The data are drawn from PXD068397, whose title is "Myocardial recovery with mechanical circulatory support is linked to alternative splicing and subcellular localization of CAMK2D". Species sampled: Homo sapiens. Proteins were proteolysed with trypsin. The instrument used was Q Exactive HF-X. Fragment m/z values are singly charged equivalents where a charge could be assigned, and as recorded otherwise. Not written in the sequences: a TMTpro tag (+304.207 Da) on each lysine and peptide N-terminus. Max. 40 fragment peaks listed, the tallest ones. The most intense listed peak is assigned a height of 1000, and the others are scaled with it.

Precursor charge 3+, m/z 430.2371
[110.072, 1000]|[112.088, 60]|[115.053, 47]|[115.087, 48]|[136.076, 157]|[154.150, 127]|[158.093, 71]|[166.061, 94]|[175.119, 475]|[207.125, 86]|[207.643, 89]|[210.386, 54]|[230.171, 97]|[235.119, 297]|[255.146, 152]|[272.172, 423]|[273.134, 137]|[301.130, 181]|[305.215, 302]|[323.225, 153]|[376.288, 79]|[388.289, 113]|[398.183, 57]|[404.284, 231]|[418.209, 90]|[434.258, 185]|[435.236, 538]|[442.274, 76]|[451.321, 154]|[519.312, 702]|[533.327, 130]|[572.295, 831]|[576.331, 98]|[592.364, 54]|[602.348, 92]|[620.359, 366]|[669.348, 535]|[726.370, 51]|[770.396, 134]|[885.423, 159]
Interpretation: VDTPHYPR - almost certain, 99%
Monoisotopic mass: 1287.6896 Da
Explained intensity: 83%
Bond coverage: 7 of 7
Neutral mass: 1287.689 Da
Interpreted peaks:
ion	m/z
y1	175.119
y2	272.172
y3	435.236
y4	572.295
y5	669.348
y6	770.396
y7	885.423
b1	404.284
b2	519.312
b3	620.359
y1-NH3	158.093
y2-NH3	255.146
y3-NH3	418.209
b3-H2O	602.348
a1	376.288
a3	592.364
int(PH-CO)	207.125
int(PH)	235.119
int(HY-CO)	273.134
int(HY)	301.130
int(PHY)	398.183
H immonium	110.072
R-NH3 immonium	112.088
Y immonium	136.076
whole tag	305.215